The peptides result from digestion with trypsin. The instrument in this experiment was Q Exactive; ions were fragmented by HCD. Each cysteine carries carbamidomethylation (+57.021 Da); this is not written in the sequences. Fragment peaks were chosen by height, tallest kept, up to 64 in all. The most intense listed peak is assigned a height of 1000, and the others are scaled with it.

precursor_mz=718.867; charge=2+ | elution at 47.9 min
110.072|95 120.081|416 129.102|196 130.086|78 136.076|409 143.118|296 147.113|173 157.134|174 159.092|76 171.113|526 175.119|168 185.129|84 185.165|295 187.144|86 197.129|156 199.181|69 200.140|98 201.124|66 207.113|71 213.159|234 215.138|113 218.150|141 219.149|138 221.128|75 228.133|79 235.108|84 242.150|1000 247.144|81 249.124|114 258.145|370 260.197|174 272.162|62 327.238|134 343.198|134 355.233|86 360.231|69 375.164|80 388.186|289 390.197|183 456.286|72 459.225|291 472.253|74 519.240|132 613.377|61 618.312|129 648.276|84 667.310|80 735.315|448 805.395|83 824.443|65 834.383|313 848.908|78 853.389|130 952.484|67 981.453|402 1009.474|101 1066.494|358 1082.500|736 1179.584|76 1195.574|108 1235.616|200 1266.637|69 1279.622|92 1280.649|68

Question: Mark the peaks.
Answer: 120.08 [imm(F)] | 129.10 [y1-H2O] | 130.09 [y1-NH3] | 143.12 [a2] | 147.11 [y1] | 157.13 [int. LA-CO] | 171.11 [b2] | 185.13 [int. LA] | 187.14 [int. IT-CO] | 197.13 [int. IT-H2O] | 200.14 [y2-H2O] | 201.12 [y2-NH3] | 215.14 [int. IT] | 218.15 [y2] | 219.15 [int. FV-CO] | 221.13 [int. TF-CO] | 242.15 [b3] | 247.14 [int. FV] | 249.12 [int. TF] | 327.24 [a4] | 355.23 [b4] | 390.20 [y4] | 456.29 [b5] | 519.24 [y5] | 735.32 [y7] | 834.38 [y8] | 981.45 [y9] | 1082.50 [y10] | 1195.57 [y11]

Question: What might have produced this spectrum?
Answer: GLAITFVSEEGDAK [99%]

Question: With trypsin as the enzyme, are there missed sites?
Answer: Missed cleavages: none.

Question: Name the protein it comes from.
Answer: RNA helicase (PSYICH_LOCUS13368, A0A9P0D8Z1), residues 383 to 396.

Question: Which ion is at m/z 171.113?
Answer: The ion observed at m/z 171.113 is b2. It represents the first 2 residues (GL), charge 1+.